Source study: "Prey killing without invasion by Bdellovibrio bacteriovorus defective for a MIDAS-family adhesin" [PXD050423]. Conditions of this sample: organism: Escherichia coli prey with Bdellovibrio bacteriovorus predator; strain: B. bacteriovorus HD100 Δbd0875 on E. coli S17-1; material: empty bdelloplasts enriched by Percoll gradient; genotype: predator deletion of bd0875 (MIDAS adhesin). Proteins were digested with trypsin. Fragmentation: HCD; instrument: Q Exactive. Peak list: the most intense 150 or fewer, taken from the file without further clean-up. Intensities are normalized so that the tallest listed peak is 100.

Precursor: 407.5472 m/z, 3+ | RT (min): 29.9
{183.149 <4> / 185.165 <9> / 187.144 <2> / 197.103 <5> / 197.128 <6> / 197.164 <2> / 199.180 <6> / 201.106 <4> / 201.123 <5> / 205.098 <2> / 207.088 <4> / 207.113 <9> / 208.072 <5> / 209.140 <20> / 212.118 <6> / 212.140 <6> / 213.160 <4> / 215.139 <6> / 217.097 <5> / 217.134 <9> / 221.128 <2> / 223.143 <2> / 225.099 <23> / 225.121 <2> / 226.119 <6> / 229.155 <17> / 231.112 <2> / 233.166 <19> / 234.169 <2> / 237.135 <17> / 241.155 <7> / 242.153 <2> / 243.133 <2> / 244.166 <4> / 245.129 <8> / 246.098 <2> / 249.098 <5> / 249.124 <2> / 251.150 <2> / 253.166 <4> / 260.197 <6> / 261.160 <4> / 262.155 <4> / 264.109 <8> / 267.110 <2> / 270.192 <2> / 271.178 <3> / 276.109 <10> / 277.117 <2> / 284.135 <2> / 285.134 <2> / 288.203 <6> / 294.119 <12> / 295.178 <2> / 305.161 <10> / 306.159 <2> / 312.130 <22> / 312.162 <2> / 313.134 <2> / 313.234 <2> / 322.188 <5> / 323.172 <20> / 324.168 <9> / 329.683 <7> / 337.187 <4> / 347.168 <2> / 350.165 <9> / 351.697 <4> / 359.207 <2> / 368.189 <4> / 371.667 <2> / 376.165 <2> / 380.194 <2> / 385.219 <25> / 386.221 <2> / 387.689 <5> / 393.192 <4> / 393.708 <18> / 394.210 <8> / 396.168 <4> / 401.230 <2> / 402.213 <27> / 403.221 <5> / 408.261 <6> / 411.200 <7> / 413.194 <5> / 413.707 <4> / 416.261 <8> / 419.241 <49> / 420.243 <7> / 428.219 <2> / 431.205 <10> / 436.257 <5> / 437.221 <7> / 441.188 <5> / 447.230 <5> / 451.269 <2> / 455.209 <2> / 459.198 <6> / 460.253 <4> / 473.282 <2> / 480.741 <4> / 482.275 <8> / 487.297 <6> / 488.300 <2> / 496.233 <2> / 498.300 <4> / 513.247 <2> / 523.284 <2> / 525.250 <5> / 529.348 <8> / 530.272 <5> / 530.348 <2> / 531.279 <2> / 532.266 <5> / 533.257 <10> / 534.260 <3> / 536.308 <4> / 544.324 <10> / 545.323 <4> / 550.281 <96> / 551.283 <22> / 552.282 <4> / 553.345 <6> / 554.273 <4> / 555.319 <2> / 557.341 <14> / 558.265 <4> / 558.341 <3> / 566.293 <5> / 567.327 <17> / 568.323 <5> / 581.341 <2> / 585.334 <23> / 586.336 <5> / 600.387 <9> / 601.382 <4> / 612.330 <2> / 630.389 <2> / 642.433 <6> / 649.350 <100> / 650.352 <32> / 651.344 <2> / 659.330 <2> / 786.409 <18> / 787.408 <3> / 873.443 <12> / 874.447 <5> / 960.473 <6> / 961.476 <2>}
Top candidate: IFSSHVMPFR
Certainty: 99%
PTMs: none; Calculated mass: 1219.6172 Da; Explained intensity: 47%; Bond coverage: 8 of 9; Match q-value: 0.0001; Neutral mass: 1219.620 Da; Residues whose order the peaks leave open: F9-R10
Marked peaks: 233.166 -> a2, 234.169 -> a2 isotope, 261.160 -> b2, 294.119 -> int(SSH-H2O), 305.161 -> y2-NH3, 312.130 -> int(SSH), 313.134 -> int(SSH) isotope, 322.188 -> y2, 324.168 -> int(SHV), 393.708 -> y6++, 394.210 -> y6++ isotope, 401.230 -> y3-H2O, 402.213 -> y3-NH3, 411.200 -> int(SSHV), 419.241 -> y3, 420.243 -> y3 isotope, 428.219 -> y7-H2O++, 437.221 -> y7++, 455.209 -> int(SHVM), 459.198 -> int(FSSH), 480.741 -> y8++, 533.257 -> y4-NH3, 534.260 -> y4-NH3 isotope, 550.281 -> y4, 551.283 -> y4 isotope, 552.282 -> y4 2nd isotope, 554.273 -> y9++, 649.350 -> y5, 650.352 -> y5 isotope, 786.409 -> y6, 787.408 -> y6 isotope, 873.443 -> y7, 874.447 -> y7 isotope, 960.473 -> y8, 961.476 -> y8 isotope